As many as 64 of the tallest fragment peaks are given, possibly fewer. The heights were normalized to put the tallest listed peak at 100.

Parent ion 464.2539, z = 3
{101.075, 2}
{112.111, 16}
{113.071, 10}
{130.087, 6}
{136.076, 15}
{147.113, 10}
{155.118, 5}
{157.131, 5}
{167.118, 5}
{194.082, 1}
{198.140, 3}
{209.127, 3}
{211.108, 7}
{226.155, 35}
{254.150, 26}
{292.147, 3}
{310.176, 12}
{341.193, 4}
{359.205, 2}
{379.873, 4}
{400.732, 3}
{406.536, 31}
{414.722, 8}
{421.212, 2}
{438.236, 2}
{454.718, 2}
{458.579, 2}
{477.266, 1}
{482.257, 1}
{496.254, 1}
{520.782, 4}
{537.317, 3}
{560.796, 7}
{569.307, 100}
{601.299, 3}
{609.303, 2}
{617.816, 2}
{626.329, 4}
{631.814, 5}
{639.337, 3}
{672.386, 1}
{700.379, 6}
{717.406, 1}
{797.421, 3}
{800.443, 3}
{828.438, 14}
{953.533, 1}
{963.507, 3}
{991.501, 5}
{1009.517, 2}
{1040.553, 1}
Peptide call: (+26)-LNPSRPVYQYK
Reliability: fairly confident
Next best: none in contention
Theoretical neutral mass: 1389.7405 Da | Mass error: -0.4 ppm | Explained intensity: 68% | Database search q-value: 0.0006 | Order not shown by the fragments: P6-V7
Ions assigned:
569.307: y9^2
226.155: a2
254.150: b2
112.111: a1
136.076: imm(Y)
310.176: y2
147.113: y1
560.796: y9-NH3^2
211.108: y3-NH3^2
700.379: internal PSRPVY
130.087: y1-NH3
520.782: y8^2
341.193: internal PSR
379.873: y9^3
626.329: y10^2
797.421: y6
601.299: y4
537.317: internal PSRPV
617.816: y10-NH3^2
458.579: precursor-NH3^3
421.212: b4-NH3
438.236: b4
477.266: b8^2
1040.553: y8

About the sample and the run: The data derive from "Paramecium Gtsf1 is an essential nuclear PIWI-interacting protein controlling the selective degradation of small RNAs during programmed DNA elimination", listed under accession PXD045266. The material is from Paramecium triaurelia. Sample details: strain: 51; material: whole cells; time: about 1.5 h before onset of autogamy; extract: anti-FLAG immunoprecipitation. Enzymatic digestion was performed using trypsin. Recorded on LTQ Orbitrap Elite.